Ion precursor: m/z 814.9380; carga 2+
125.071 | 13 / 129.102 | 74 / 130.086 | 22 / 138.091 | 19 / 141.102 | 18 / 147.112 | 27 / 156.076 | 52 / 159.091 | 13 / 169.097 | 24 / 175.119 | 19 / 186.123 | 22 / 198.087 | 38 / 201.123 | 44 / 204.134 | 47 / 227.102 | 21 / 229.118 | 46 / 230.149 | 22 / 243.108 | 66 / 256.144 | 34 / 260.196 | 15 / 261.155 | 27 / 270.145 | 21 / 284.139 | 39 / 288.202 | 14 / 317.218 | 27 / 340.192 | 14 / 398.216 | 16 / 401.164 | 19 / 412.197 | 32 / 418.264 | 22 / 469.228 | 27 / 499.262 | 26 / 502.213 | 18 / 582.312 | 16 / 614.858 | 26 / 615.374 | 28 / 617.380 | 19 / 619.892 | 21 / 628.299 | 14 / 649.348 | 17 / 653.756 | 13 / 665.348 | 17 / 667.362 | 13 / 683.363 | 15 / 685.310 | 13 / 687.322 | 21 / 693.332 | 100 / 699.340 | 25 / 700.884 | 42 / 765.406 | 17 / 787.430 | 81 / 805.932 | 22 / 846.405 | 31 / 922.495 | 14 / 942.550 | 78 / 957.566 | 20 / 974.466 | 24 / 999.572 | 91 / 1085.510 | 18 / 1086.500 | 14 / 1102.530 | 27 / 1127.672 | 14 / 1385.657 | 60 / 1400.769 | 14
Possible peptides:
1. VEGDTK[Carbamidomethyl]PELELTLK (prob. 0.35)
2. VEGDTKPELE[Carbamidomethyl]LTLK (prob. 0.10)
3. VEGDTKPE[Carbamidomethyl]LELTLK (prob. 0.10)
4. VEGDTKPELELTLK[Carbamidomethyl] (prob. 0.05)
Measured neutral mass: 1627.861 Da
Marked peaks (best match): {"y1-H2O": 129.102, "y1-NH3": 130.086, "y1": 147.112, "a2": 201.123, "b2": 229.118, "y2": 260.196, "b4": 401.164, "int. PELE": 469.228, "b5": 502.213, "int. PELEL": 582.312, "y10(2+)": 614.858, "int. PELELT": 683.363, "b6": 687.322, "y12(2+)": 700.884, "y13(2+)": 765.406, "p-H2O(2+)": 805.932, "y8": 942.550, "y9": 1127.672, "y12": 1400.769}

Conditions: Sample conditions: method: data-dependent acquisition. Protease: trypsin. Fragmented by HCD.